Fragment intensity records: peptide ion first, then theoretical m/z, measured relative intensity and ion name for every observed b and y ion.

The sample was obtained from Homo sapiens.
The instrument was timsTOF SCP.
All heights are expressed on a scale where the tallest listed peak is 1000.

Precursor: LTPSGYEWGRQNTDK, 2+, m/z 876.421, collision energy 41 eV
363.187  1000 y3; 605.289  802 y5; 619.309  542 b6
761.390  938 y6; 818.411  833 y7; 934.430  938 b8
1004.491  667 y8; 1440.650  458 y12

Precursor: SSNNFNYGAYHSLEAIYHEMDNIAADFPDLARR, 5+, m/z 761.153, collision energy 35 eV
364.214  547 y6++; 403.157  464 b4; 437.748  776 y7++
515.341  397 y4; 530.780  754 y9++; 550.226  704 b5
566.299  586 y10++; 622.841  1000 y11++; 630.368  369 y5
664.269  520 b6; 679.862  682 y12++; 737.376  536 y13++
802.896  458 y14++; 827.332  413 b7; 867.417  402 y15++
874.489  693 y7; 935.947  492 y16++; 989.516  257 y8
1017.479  520 y17++

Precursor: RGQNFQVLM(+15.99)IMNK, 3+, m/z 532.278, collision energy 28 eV
261.156  177 y2; 302.154  442 b5++; 342.188  284 b3
366.183  327 b6++; 383.204  425 y6++; 392.196  265 y3
456.231  1000 b4; 505.280  276 y4; 545.777  420 b9++
602.319  180 b10++; 603.300  465 b5; 652.316  417 y5
731.358  377 b6; 765.400  239 y6; 830.427  423 b7
864.468  130 y7; 943.511  259 b8; 1090.546  211 b9